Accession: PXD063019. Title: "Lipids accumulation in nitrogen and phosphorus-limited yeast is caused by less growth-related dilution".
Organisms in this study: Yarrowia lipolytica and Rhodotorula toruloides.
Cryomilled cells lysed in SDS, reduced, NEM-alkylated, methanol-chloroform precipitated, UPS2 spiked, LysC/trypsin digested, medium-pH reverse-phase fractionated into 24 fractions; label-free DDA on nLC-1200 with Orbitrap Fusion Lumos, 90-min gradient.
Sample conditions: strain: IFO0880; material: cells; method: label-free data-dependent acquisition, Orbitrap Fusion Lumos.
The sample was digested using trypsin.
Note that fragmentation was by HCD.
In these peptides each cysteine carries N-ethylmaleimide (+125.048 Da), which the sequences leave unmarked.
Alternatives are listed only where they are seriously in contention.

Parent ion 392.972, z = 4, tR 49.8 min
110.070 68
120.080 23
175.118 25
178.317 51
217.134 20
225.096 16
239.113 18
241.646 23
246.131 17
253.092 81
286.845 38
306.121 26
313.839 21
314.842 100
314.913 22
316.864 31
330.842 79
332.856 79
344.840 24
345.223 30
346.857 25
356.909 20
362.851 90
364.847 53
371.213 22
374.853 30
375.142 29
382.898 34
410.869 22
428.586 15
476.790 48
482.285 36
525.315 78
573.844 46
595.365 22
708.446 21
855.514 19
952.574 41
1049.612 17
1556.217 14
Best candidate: SPTHPPPFLLHAVR - 99%
Elemental formula: C74H113N21O17
Intensity explained: 39%
Bond coverage: 11 of 13
From protein: Mitochondrial K+-H+ exchange-related-domain containing protein (FGENESH: predicted gene_15.108, A0A0K3CUL2)
Position in protein: 21-34
Protein's organism: Rhodotorula toruloides
Precursor neutral mass: 1567.859 Da
Identified fragments: imm. H = 110.070; imm. F = 120.080; y1 = 175.118; y4++ = 241.646; y3 = 345.223; y13++++ = 371.213; y10+++ = 382.898; y11+++ = 428.586; y8++ = 476.790; y4 = 482.285; y9++ = 525.315; y10++ = 573.844; y5 = 595.365; y6 = 708.446; y7 = 855.514; y8 = 952.574; y9 = 1049.612